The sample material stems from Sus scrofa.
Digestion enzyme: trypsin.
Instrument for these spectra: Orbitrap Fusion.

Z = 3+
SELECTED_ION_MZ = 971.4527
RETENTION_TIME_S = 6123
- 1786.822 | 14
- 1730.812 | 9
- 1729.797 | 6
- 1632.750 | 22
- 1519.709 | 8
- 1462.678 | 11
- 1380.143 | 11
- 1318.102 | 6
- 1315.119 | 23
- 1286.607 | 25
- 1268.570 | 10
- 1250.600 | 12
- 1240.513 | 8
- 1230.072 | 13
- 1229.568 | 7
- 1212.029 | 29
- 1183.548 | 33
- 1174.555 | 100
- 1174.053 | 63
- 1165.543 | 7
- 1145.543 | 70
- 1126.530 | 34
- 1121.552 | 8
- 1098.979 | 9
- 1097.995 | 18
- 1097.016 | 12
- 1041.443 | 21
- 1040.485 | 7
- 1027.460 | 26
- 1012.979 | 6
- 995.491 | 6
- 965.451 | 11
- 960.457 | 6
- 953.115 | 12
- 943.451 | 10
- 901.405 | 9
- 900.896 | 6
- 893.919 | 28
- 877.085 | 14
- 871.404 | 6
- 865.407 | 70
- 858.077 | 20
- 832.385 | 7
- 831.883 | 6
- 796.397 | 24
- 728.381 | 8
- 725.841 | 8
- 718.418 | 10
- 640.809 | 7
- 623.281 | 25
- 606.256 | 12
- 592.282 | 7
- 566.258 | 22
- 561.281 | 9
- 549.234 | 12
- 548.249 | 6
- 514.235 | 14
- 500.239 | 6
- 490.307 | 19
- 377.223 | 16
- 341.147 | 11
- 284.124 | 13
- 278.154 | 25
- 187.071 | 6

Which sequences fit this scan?
#1 GPEGPQGPP[+15.9949]GHVGPP[+15.9949]GPDEC[+58.0055]EILDIVMK, 0.85

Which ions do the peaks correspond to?
187.071: EG internal | 278.154: y_2 | 284.124: b_3 | 341.147: b_4 | 377.223: y_3 | 490.307: y_4 | 514.235: b_11++ | 548.249: b_6-H2O | 549.234: b_6-NH3 | 561.281: y_9++ | 566.258: b_6 | 592.282: b_13++ | 606.256: b_7-NH3 | 623.281: b_7 | 640.809: b_14++ | 718.418: y_6 | 725.841: b_16++ | 831.883: b_18++ | 832.385: b_18++ isotope | 865.407: y_15++ | 877.085: y_25+++ | 893.919: y_16++ | 943.451: y_17++ | 965.451: prec-H2O+++ | 1027.460: b_11 | 1040.485: y_19++ | 1097.016: y_20++ | 1121.552: y_9 | 1126.530: b_12 | 1145.543: y_21++ | 1165.543: b_13-H2O | 1174.053: y_22++ | 1174.555: y_22++ isotope | 1183.548: b_13 | 1212.029: b_24++ | 1229.568: y_23-NH3++ | 1230.072: y_23-NH3++ isotope | 1250.600: y_10 | 1268.570: b_25++ | 1286.607: y_24++ | 1315.119: y_25++ | 1318.102: b_26++ | 1462.678: y_12 | 1519.709: y_13 | 1632.750: y_14 | 1729.797: y_15 | 1730.812: y_15 isotope | 1786.822: y_16